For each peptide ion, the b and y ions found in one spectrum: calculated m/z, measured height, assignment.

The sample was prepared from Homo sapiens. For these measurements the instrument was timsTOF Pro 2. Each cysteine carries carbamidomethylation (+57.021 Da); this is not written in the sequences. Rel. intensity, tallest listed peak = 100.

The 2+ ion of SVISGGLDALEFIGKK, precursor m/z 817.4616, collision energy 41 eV
275.2078 -- 21 <y2>
300.1918 -- 43 <b3>
332.2292 -- 62 <y3>
387.2238 -- 70 <b4>
444.2453 -- 10 <b5>
445.3133 -- 33 <y4>
501.2667 -- 38 <b6>
592.3817 -- 83 <y5>
614.3508 -- 35 <b7>
721.4243 -- 23 <y6>
729.3777 -- 13 <b8>
834.5084 -- 65 <y7>
905.5455 -- 26 <y8>
1020.5724 -- 80 <y9>
1042.5415 -- 23 <b11>
1133.6565 -- 31 <y10>
1189.6100 -- 53 <b12>
1190.6780 -- 46 <y11>
1247.6995 -- 100 <y12>
1334.7314 -- 57 <y13>
1447.8156 -- 37 <y14>

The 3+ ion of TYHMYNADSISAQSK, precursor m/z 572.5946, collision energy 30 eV
234.1448 -- 16 <y2>
265.1183 -- 97 <b2>
402.1772 -- 19 <b3>
520.2725 -- 88 <y5>
533.2177 -- 100 <b4>
720.3887 -- 16 <y7>

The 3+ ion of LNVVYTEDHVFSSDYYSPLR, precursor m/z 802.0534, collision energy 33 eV
228.1343 -- 69 <b2>
327.2027 -- 100 <b3>
426.2711 -- 46 <b4>
472.2878 -- 25 <y4>
585.7931 -- 30 <b10 2+>
635.3511 -- 34 <y5>
659.3273 -- 14 <b11 2+>
793.3677 -- 63 <y13 2+>
798.4145 -- 23 <y6>
857.8890 -- 10 <y14 2+>
908.4128 -- 11 <y15 2+>
913.4414 -- 28 <y7>
934.4517 -- 10 <b8>
989.9445 -- 86 <y16 2+>
1000.4734 -- 12 <y8>
1039.4788 -- 46 <y17 2+>
1087.5055 -- 23 <y9>
1089.0129 -- 55 <y18 2+>
1115.5206 -- 52 <b19 2+>
1146.0344 -- 42 <y19 2+>
1234.5739 -- 26 <y10>
1333.6423 -- 22 <y11>

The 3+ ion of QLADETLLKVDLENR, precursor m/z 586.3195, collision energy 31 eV
289.1619 -- 25 <y2>
313.1870 -- 21 <b3>
418.2045 -- 30 <y3>
437.2431 -- 41 <y7 2+>
493.7851 -- 61 <y8 2+>
531.2885 -- 58 <y4>
550.3271 -- 60 <y9 2+>
600.8510 -- 40 <y10 2+>
646.3155 -- 79 <y5>
665.3723 -- 31 <y11 2+>
745.3839 -- 44 <y6>
814.9464 -- 25 <y14 2+>
873.4789 -- 100 <y7>
986.5629 -- 39 <y8>
1099.6470 -- 30 <y9>